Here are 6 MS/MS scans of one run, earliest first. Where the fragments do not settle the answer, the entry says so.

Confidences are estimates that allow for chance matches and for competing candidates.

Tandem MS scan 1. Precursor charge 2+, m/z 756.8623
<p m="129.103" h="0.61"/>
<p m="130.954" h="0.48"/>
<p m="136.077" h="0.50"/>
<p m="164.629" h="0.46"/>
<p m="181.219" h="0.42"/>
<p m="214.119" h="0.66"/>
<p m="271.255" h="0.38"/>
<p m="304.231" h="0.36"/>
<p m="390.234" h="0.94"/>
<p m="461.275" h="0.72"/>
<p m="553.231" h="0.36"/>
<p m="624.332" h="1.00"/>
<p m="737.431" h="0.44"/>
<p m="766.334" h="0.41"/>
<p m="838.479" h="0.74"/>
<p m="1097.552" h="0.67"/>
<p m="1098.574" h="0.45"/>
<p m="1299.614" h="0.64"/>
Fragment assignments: 624.332 y(6), 1299.614 y(11), 214.119 b(2), 129.103 y(1)-18
Possible sequences:
- NVIELC[Carbamidomethyl]C[Carbamidomethyl]PPDPAK 60%
- another sequence or form 40%

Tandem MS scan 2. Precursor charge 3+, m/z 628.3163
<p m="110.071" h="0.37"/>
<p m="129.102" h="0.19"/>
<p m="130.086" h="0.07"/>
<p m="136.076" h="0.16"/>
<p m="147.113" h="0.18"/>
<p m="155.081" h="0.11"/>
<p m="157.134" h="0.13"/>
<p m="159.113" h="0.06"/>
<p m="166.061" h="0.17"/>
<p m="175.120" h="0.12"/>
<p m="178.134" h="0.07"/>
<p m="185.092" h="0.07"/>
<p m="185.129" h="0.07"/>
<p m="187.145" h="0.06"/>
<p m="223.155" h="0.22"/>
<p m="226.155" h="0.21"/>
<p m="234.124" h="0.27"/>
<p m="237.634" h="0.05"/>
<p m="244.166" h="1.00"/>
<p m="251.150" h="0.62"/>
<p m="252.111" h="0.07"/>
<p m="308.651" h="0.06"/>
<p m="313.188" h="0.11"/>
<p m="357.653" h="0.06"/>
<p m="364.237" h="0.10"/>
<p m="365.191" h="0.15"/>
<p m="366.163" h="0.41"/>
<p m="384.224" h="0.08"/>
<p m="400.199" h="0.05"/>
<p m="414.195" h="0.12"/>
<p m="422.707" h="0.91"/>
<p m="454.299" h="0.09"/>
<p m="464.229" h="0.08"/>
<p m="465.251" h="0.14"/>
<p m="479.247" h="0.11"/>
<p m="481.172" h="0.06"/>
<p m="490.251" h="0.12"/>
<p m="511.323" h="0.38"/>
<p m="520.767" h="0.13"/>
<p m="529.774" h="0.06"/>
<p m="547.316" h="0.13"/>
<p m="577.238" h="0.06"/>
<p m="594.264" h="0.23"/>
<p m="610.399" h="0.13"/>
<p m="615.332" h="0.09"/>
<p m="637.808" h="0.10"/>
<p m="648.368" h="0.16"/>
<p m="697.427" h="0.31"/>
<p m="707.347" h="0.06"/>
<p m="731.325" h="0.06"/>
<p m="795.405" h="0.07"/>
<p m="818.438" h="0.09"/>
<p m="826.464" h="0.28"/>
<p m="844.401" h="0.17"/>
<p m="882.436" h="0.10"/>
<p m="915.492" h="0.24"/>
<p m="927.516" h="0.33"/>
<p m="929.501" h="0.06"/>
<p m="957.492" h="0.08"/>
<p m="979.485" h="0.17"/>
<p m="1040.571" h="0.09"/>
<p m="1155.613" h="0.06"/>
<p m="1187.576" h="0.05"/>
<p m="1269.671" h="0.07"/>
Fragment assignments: 175.120 y(1), 547.316 y(5), 648.368 y(6), 795.405 y(7), 882.436 y(8), 979.485 y(9), 490.251 y(9)^2+, 185.129 b(2), 313.188 b(3), 384.224 b(4), 818.438 y(8)-64, 915.492 y(9)-64, 157.134 a(2), 136.076 immonium Y
Possible sequences:
- ALQAAYGASAPSM[Oxidation]TSATLR 90%
Formula: C79H131N23O28S | Calculated monoisotopic mass: 1881.9255 Da | Mass error: +0.9 ppm | Cleavages seen: 9 of 18

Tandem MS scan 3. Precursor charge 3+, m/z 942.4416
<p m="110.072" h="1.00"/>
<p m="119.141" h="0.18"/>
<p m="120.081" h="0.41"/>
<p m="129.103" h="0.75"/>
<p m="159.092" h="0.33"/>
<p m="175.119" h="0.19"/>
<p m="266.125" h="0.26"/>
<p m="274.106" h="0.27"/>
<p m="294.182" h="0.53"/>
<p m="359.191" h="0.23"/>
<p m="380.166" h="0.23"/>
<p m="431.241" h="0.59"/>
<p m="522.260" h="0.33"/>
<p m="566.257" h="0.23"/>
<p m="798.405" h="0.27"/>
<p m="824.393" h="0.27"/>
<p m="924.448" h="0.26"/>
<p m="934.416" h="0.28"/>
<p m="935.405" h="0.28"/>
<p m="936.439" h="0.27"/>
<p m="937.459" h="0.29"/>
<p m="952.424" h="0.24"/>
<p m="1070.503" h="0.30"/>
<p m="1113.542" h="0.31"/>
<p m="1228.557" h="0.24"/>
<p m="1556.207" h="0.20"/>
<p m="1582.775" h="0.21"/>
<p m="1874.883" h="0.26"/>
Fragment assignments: 294.182 y(2), 431.241 y(3), 798.405 y(6), 1113.542 y(8), 1228.557 y(9), 937.459 y(14)^2+, 274.106 b(3), 952.424 b(8), 129.103 y(1)-18, 934.416 b(8)-18, 935.405 b(8)-17, 936.439 precursor-18^3+, 266.125 internal HQ, 380.166 internal NHQ, 110.072 immonium H, 120.081 immonium F, 159.092 immonium W
Possible sequences:
- EGSIWNHQPC[Carbamidomethyl]FLKDWEMHVHFK 90%
Formula: C130H181N35O33S2 | Calculated monoisotopic mass: 2824.3002 Da | Mass error: +1.0 ppm | Cleavages seen: 7 of 21

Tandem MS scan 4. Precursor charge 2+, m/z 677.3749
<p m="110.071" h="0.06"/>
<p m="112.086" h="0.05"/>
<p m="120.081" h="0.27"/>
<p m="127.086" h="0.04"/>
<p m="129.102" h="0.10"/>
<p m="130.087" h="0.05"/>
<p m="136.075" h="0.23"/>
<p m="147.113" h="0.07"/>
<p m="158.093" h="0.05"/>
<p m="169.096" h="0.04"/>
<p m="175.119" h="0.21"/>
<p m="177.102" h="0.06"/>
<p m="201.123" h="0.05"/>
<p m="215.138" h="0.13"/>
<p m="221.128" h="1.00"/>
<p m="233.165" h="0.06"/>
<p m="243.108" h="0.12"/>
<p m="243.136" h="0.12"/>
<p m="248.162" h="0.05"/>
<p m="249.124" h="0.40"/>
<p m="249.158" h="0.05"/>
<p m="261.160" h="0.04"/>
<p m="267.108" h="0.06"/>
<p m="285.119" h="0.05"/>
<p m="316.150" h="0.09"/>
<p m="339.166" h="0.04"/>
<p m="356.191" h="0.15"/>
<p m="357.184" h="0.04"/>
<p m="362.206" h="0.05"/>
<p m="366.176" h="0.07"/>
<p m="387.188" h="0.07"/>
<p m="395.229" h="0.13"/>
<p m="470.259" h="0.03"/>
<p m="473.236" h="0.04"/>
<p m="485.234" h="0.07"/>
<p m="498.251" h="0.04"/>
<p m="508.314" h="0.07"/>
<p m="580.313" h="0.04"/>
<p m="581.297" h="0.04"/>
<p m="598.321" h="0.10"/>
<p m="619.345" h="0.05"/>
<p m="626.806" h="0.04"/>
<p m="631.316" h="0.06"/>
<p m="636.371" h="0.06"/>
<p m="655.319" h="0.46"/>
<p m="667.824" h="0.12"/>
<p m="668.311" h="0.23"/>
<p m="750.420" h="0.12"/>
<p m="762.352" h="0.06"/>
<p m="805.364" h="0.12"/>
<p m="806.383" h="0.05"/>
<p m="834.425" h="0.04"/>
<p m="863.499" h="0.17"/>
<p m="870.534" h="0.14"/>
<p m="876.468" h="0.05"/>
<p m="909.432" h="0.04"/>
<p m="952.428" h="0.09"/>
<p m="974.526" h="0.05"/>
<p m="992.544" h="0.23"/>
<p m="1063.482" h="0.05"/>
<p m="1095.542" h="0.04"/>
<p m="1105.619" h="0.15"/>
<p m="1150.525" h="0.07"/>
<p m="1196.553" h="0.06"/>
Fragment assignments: 147.113 y(1), 248.162 y(2), 395.229 y(3), 508.314 y(4), 636.371 y(5), 750.420 y(6), 863.499 y(7), 992.544 y(8), 1105.619 y(9), 249.124 b(2), 362.206 b(3), 129.102 y(1)-18, 130.087 y(1)-17, 619.345 y(5)-17, 974.526 y(8)-18, 473.236 b(4)-18, 221.128 a(2), 215.138 internal IE-28, 233.165 internal FI-28, 243.108 internal NQ, 243.136 internal IE, 261.160 internal FI, 356.191 internal INQ, 470.259 internal IEIN, 485.234 internal EINQ, 120.081 immonium F
Possible sequences:
- TFIEINQIFTK 99%
Formula: C64H100N14O18 | Calculated monoisotopic mass: 1352.7340 Da | Mass error: +0.9 ppm | Cleavages seen: 9 of 10

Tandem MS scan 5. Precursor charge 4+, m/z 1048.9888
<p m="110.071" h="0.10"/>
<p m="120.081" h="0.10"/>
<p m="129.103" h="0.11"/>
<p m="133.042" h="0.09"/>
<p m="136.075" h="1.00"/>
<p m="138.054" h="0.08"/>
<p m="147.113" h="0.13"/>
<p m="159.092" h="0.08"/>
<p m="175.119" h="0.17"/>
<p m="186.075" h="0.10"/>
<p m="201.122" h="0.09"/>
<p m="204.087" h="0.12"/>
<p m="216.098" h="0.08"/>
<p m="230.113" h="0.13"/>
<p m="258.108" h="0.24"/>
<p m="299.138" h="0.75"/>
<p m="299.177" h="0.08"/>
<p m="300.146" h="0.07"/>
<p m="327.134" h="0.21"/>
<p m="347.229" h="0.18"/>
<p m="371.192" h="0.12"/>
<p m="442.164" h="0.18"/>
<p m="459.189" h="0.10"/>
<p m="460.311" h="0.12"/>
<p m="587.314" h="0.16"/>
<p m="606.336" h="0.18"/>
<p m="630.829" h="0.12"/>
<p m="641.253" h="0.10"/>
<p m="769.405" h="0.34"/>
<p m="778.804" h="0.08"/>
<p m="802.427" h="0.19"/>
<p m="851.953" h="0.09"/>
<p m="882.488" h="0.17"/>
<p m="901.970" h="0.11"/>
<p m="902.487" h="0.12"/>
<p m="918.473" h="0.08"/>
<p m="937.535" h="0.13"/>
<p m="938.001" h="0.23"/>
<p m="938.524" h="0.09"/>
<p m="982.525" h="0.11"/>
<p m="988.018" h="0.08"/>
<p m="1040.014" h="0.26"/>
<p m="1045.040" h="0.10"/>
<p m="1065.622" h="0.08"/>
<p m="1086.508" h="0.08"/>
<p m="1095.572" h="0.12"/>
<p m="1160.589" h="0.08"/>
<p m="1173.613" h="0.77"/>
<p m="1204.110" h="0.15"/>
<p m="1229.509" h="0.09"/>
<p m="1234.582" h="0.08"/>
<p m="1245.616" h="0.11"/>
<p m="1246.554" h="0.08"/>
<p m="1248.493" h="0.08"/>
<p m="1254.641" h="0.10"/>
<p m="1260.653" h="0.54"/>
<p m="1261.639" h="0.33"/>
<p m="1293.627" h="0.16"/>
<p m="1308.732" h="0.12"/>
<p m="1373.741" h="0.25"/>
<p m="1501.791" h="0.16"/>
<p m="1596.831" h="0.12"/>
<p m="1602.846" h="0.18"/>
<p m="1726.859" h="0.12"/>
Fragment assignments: 175.119 y(1), 606.336 y(5), 769.405 y(6), 882.488 y(7), 1173.613 y(10), 587.314 y(10)^2+, 1260.653 y(11), 630.829 y(11)^2+, 1373.741 y(12), 1501.791 y(13), 1602.846 y(14), 901.970 y(16)^2+, 988.018 y(18)^2+, 1045.040 y(19)^2+, 1095.572 y(20)^2+, 327.134 b(2), 442.164 b(3), 641.253 b(5), 1245.616 y(23)-17^2+, 778.804 b(13)-17^2+, 299.138 a(2), 201.122 internal TV, 216.098 internal TN, 230.113 internal TQ, 110.071 immonium H, 120.081 immonium F, 136.075 immonium Y
Possible sequences:
- YYDQAEDESHSFTLTSETNTATVTQLSPGHIYGFQVR 90%
Formula: C184H270N48O65 | Calculated monoisotopic mass: 4191.9298 Da | Mass error: -0.9 ppm | Cleavages seen: 16 of 36

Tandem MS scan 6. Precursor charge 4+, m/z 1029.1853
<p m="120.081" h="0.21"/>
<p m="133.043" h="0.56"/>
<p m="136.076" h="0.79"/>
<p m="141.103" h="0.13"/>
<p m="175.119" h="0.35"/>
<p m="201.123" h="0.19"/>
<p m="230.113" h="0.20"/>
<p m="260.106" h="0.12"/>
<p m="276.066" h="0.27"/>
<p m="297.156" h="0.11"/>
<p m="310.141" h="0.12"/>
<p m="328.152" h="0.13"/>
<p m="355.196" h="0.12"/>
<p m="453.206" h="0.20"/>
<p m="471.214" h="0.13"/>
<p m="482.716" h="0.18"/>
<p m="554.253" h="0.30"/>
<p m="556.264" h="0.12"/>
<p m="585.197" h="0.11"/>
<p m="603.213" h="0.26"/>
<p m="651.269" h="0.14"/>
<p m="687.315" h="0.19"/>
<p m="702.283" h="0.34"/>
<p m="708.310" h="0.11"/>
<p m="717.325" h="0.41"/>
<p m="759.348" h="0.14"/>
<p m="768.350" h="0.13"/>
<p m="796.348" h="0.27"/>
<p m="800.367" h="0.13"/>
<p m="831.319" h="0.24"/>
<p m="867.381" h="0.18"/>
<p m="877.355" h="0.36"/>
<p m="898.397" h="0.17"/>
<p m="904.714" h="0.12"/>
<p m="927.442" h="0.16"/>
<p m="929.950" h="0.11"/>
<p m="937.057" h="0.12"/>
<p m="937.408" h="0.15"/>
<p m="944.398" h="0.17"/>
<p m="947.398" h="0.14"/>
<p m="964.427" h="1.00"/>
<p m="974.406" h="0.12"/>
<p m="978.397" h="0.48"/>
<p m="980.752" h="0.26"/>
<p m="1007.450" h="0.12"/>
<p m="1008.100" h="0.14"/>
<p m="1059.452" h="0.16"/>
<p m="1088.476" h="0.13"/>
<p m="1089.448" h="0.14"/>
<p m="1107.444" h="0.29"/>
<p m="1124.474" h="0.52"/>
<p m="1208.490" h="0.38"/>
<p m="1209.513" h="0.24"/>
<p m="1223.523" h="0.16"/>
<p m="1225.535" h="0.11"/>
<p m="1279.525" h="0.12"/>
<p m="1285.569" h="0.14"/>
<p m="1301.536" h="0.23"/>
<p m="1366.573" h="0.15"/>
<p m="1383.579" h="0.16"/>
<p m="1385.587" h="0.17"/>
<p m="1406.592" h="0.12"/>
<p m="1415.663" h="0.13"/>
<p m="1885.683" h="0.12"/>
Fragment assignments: 175.119 y(1), 453.206 y(3), 554.253 y(4), 717.325 y(5), 877.355 y(6), 978.397 y(7), 1107.444 y(8), 1208.490 y(9), 1279.525 y(10), 1366.573 y(11), 1885.683 y(15), 276.066 b(2), 603.213 b(5), 702.283 b(6), 831.319 b(7), 944.398 b(8), 1301.536 b(11), 1089.448 y(8)-18, 585.197 b(5)-18, 133.043 a(1), 201.123 internal VT, 230.113 internal TQ, 310.141 internal PTE-18, 328.152 internal PTE, 556.264 internal PTEVE, 136.076 immonium Y
Possible sequences:
- C[Carbamidomethyl]DPTEVELDNQIVTATQSNIC[Carbamidomethyl]DEDSATETC[Carbamidomethyl]YTYDR 99%
Formula: C166H257N45O71S3 | Calculated monoisotopic mass: 4112.7045 Da | Mass error: +1.8 ppm | Cleavages seen: 17 of 34

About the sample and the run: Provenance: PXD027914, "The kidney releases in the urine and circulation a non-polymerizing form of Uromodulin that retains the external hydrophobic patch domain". The sample comes from Homo sapiens. Conditions of this sample: material: urine; method: Orbitrap Exploris 480, FAIMS 3 compensation voltages, 180 min gradient. Peptides were generated by digestion with trypsin. The technique used to fragment the peptides was HCD.